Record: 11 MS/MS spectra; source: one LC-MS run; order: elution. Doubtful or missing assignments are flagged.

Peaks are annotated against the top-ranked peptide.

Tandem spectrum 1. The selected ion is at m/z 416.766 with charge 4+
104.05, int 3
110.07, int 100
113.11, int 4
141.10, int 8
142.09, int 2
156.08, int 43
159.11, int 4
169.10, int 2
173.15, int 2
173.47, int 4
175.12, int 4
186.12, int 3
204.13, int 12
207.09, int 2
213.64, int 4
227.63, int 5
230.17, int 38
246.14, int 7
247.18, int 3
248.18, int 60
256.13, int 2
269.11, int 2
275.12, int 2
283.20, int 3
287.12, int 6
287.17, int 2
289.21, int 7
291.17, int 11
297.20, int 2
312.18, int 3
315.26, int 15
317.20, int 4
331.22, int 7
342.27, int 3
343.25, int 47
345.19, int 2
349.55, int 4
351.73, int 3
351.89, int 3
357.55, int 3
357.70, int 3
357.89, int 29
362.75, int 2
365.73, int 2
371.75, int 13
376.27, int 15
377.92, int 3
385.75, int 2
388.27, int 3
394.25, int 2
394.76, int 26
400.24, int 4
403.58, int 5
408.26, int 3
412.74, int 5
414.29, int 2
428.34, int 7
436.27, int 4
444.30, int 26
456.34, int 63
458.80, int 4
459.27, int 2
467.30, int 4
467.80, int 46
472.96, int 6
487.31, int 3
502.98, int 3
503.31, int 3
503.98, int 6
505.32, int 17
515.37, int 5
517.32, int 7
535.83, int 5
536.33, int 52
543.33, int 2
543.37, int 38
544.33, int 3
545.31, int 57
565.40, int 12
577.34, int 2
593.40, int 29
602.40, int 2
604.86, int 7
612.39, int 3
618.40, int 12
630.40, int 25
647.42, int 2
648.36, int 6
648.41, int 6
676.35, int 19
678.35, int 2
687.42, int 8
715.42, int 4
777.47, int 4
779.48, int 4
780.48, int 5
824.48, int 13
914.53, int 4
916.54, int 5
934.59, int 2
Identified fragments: -
Peptide: not identified
Neutral mass: 1663.035 Da

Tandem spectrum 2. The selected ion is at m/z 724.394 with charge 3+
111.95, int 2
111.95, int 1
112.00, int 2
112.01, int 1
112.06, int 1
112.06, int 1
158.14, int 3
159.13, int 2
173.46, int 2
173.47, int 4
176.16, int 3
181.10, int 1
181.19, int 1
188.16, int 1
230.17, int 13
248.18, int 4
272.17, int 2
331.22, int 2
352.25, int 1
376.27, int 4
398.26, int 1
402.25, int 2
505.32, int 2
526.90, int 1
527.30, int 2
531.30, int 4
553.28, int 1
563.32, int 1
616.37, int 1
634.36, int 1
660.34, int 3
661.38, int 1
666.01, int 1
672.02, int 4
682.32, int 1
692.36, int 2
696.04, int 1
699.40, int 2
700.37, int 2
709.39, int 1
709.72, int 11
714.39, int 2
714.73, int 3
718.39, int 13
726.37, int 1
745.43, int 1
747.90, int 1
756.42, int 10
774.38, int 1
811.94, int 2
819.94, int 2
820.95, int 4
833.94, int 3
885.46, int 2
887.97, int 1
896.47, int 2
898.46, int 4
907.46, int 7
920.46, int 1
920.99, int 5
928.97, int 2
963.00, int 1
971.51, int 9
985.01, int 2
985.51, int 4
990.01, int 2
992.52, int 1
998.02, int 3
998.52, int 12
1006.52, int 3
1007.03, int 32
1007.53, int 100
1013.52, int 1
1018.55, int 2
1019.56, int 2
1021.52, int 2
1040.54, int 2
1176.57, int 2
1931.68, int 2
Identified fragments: -
Peptide: no peptide assigned
Neutral mass: 2170.160 Da

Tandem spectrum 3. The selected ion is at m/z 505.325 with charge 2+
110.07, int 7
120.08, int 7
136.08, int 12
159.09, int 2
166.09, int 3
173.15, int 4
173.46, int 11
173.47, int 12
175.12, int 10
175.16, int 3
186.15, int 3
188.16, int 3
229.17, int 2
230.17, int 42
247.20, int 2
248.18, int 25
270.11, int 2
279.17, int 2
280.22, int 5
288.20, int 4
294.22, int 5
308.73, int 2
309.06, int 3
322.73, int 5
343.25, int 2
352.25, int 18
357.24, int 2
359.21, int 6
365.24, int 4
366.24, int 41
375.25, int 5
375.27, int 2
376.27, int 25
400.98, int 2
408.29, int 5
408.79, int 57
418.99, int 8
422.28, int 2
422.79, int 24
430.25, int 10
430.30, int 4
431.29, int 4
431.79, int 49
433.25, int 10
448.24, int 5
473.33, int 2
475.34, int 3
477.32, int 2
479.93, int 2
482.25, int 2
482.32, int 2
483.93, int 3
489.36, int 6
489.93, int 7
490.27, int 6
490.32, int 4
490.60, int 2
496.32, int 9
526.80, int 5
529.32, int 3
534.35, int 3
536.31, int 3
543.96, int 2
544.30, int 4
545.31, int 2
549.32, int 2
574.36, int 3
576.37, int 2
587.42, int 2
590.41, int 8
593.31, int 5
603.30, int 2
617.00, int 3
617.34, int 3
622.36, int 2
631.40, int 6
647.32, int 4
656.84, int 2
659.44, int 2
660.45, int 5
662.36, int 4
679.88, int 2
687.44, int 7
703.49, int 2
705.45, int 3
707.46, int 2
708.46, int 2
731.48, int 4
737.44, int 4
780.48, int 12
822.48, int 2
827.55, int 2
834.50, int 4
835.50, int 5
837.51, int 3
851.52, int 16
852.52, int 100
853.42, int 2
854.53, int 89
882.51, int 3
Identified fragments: -
Peptide: no confident match
Neutral mass: 1008.635 Da

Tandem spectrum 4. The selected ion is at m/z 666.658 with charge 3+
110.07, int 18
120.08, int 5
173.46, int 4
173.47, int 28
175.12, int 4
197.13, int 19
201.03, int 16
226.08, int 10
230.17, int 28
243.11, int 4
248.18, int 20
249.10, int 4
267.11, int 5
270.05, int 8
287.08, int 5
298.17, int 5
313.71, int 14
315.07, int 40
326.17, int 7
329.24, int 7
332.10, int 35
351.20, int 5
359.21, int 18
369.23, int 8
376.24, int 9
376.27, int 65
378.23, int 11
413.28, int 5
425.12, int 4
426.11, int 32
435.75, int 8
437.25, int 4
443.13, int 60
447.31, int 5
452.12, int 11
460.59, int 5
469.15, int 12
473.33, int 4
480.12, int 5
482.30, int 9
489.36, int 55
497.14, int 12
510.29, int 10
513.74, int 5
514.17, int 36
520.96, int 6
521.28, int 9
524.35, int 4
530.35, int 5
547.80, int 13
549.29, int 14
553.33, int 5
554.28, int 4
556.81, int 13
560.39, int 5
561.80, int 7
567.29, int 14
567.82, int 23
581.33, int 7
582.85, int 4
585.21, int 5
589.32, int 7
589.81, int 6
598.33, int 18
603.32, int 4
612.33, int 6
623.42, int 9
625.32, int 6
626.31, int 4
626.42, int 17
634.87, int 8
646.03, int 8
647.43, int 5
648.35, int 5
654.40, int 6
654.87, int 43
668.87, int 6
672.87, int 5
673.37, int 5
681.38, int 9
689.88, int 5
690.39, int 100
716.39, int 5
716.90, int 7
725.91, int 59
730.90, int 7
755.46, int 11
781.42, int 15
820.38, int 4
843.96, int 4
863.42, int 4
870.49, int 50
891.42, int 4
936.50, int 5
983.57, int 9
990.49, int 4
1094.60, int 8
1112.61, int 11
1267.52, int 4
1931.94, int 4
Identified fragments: -
Peptide: not identified
Neutral mass: 1996.952 Da

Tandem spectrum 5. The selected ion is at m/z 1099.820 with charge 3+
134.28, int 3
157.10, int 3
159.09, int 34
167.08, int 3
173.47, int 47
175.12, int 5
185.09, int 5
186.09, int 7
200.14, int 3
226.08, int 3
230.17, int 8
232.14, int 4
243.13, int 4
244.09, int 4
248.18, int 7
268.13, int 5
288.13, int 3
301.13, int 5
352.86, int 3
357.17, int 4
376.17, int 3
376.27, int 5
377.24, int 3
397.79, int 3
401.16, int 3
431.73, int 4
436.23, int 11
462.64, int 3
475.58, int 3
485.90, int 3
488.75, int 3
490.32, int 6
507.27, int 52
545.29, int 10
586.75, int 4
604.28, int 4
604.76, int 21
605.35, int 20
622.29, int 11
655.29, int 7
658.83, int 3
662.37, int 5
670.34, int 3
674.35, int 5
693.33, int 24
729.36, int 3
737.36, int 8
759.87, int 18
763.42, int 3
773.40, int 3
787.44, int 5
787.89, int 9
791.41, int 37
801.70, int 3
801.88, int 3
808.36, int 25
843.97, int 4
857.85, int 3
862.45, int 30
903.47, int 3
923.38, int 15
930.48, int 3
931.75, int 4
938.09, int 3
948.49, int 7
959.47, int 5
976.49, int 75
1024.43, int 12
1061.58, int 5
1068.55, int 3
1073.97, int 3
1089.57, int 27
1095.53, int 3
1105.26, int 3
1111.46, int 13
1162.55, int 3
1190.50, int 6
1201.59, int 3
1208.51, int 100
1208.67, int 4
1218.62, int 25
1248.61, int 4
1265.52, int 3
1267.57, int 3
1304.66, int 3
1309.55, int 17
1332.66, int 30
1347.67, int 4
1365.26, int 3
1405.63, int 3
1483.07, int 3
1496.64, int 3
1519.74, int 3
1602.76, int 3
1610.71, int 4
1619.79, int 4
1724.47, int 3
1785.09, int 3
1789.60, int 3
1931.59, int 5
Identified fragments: -
Peptide: no peptide assigned
Neutral mass: 3296.438 Da

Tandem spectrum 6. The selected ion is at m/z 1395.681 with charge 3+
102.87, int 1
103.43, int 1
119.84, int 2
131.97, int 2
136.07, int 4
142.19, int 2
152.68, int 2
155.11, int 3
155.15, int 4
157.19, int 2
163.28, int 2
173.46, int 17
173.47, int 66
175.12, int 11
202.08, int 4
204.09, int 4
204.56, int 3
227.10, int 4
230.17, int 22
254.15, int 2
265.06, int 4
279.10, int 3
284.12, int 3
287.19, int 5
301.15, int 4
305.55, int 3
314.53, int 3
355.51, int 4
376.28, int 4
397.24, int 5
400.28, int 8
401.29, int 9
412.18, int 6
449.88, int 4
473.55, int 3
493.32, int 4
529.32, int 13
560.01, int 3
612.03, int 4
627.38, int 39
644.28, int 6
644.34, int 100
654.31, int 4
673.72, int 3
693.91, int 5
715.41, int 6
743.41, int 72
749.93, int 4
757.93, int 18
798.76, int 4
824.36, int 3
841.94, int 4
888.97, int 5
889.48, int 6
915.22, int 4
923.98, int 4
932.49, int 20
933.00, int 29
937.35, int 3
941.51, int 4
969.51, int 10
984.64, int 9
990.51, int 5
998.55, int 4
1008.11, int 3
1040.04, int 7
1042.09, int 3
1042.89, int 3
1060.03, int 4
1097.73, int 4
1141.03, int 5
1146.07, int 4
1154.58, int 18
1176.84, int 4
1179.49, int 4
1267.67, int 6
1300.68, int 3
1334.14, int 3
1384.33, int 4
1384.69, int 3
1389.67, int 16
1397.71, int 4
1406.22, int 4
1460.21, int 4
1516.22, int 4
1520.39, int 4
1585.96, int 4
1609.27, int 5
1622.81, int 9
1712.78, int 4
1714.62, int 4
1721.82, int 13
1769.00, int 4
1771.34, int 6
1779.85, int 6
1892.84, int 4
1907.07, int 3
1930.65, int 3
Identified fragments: -
Peptide: no peptide assigned
Neutral mass: 4184.021 Da

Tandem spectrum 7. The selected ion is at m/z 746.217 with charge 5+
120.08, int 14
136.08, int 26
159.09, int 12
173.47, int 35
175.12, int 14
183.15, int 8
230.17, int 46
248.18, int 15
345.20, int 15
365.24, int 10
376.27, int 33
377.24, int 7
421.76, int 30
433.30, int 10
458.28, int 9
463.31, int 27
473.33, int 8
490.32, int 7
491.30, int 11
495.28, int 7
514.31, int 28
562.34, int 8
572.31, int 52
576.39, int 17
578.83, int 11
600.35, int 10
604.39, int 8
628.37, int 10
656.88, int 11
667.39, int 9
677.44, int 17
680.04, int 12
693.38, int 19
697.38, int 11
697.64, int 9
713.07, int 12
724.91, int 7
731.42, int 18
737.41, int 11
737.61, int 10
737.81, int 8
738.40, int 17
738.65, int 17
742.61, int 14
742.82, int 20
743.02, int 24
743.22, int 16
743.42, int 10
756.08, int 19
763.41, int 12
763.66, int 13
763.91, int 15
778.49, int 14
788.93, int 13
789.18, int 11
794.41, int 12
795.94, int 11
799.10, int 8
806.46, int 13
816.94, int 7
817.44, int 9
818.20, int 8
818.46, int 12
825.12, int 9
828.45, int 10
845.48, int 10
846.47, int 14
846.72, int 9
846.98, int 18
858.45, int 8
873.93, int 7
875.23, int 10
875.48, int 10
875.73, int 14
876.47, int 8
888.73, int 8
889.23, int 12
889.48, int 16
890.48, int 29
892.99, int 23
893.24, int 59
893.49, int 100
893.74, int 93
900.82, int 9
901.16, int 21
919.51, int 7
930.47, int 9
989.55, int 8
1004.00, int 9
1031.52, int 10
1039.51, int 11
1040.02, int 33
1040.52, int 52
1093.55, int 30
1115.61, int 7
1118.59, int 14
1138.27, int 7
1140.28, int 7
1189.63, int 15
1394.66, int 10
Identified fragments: -
Peptide: not identified
Neutral mass: 3726.049 Da

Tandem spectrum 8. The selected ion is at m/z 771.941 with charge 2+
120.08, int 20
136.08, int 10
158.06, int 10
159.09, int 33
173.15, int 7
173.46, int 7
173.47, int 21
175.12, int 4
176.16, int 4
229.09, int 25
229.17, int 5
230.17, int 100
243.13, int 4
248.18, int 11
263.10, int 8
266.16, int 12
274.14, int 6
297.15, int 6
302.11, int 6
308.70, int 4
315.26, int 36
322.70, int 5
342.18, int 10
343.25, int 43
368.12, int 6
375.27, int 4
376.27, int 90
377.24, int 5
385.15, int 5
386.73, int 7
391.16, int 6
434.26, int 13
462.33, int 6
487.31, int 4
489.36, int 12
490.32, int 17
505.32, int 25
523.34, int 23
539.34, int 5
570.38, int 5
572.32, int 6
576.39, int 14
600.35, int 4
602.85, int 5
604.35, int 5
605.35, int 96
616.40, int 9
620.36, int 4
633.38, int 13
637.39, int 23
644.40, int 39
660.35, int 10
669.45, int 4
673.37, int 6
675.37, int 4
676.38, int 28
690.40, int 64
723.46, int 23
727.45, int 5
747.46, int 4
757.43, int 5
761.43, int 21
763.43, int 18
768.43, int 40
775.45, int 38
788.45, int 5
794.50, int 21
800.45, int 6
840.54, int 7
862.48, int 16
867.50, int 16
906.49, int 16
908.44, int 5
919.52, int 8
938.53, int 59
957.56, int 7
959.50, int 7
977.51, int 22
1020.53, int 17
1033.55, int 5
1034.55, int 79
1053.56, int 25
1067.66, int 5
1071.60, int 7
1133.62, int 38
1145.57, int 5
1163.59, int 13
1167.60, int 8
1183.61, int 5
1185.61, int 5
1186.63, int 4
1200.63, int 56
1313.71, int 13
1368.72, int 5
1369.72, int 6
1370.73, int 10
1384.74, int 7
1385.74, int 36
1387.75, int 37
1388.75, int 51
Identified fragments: -
Peptide: no reliable match
Neutral mass: 1541.867 Da

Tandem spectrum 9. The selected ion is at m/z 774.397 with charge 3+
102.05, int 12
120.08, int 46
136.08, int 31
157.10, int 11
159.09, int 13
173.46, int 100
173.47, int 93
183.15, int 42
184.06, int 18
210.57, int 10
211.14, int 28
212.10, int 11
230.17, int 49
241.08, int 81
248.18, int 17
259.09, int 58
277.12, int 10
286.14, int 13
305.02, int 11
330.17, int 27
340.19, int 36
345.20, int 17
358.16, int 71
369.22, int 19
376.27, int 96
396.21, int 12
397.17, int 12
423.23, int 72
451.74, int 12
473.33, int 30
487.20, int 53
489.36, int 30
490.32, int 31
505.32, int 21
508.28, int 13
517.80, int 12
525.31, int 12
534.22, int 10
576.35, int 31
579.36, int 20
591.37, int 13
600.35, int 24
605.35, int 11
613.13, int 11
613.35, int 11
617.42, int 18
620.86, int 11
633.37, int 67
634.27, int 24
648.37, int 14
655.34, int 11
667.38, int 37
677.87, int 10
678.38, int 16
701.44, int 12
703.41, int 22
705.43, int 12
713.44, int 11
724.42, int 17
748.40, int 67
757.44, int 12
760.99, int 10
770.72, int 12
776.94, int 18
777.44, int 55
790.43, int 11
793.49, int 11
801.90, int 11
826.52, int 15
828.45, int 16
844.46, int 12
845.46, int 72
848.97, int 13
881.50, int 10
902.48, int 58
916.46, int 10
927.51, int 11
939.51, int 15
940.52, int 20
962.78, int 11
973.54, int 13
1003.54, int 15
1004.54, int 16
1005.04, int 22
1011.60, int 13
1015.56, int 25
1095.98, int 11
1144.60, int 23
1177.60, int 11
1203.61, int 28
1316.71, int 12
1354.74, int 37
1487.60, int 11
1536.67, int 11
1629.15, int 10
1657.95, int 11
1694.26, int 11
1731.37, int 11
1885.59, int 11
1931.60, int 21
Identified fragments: -
Peptide: no confident match
Neutral mass: 2320.169 Da

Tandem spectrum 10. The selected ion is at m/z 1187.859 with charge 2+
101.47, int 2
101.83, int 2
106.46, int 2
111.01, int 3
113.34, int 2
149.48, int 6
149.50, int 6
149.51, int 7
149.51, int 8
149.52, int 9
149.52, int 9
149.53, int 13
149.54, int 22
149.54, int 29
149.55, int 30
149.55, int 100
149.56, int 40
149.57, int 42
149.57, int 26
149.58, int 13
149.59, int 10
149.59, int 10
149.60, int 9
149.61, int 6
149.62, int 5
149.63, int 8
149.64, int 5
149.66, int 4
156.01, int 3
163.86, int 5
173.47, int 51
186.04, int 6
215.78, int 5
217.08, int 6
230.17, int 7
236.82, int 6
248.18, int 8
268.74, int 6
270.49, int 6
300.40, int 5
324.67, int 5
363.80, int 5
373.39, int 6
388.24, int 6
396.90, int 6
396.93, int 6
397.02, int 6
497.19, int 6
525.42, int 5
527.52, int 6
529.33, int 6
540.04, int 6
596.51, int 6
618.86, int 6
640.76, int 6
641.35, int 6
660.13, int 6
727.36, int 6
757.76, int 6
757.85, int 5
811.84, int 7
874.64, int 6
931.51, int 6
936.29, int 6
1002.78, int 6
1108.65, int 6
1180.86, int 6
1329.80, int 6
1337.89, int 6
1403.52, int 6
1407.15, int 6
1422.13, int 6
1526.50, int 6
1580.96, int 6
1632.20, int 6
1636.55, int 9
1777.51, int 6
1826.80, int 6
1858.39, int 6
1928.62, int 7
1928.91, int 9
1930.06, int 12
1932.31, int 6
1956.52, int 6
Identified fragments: -
Peptide: none found
Neutral mass: 2373.703 Da

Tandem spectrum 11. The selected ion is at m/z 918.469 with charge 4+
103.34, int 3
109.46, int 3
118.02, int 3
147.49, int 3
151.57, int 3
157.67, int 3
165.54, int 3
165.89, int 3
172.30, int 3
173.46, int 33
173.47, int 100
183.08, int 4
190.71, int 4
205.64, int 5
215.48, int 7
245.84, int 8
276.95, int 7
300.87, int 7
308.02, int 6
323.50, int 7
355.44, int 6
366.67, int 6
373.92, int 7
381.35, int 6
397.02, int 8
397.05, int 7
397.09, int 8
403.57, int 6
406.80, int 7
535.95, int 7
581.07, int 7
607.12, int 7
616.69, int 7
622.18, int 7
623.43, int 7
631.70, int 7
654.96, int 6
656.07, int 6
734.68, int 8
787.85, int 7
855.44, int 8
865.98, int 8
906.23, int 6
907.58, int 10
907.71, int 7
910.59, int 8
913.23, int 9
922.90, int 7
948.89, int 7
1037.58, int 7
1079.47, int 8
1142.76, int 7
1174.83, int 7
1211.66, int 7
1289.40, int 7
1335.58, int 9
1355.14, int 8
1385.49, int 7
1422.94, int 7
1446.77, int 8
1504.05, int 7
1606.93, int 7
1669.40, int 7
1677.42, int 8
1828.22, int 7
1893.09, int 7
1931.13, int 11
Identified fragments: -
Peptide: unidentified
Neutral mass: 3669.847 Da

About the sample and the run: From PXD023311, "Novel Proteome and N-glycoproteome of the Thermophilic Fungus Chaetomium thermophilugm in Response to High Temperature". The sample was prepared from Thermochaetoides thermophila. Sample details: strain: CGMCC 3.17990; material: mycelium; medium: CCM medium; time: 3 days growth; temperature: 30, 50 and 55 °C mixed in one TMT set; fraction: 5. The protein sample was treated with trypsin for digestion. Which instrument and fragmentation? Q Exactive Plus and HCD.